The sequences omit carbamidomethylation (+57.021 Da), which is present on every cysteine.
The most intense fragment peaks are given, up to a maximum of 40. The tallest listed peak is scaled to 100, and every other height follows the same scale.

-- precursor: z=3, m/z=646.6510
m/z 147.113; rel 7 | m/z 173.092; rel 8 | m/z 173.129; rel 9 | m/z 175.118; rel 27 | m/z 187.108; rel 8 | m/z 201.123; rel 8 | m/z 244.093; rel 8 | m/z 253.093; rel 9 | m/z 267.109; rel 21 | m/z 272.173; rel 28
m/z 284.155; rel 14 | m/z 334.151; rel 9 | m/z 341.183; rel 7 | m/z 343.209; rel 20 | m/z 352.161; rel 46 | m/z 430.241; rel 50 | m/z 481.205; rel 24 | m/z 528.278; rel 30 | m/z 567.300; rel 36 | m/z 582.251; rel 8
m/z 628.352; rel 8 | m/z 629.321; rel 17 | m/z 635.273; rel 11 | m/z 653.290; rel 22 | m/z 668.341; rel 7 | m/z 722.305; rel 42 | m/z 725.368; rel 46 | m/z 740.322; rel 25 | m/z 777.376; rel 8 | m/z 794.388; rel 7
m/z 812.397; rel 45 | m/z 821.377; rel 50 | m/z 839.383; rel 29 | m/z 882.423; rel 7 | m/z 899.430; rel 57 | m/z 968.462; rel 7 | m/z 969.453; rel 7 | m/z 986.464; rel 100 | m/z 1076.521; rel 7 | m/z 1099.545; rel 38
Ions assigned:
ion	m/z
y1	175.118
y2	272.173
y3	343.209
y4	430.241
y5	567.300
y5++	284.155
y6	668.341
y7	725.368
y8	812.397
y9	899.430
y10	986.464
y11	1099.545
b3	352.161
b4	481.205
b5	582.251
b6	653.290
b7	740.322
b8	839.383
b18++	882.423
y8-H2O	794.388
y10-H2O	968.462
y10-NH3	969.453
b3-H2O	334.151
b6-H2O	635.273
b7-H2O	722.305
b8-H2O	821.377
a2	187.108
int(TA)	173.092
int(LS-CO)	173.129
int(LS)	201.123
int(DH)	253.093
int(HE)	267.109
Shortlist:
- VDHETASVLSSSGTHSAPR [0.99]
Calculated mass: 1936.9239 Da
Precursor error: +3.8 ppm
Bond coverage: 16 of 18
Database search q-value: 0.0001
From protein: Adenomatous polyposis coli protein (Apc, Q61315)
Protein positions: 282-300
Species: Mus musculus
Stretches of unproven order: V1-H3

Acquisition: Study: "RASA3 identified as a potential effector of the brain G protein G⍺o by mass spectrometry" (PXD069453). Biological source: Mus musculus. Whole brain lysate pretreated with GDP or GTPγS; anti-Gαo or control IgG crosslinked-bead IP; short SDS-PAGE gel plug, in-gel trypsin digestion; nanoACQUITY UPLC C18, Q Exactive Plus DDA HCD. Protease: trypsin. MS instrument: Q Exactive Plus | fragmentation: HCD.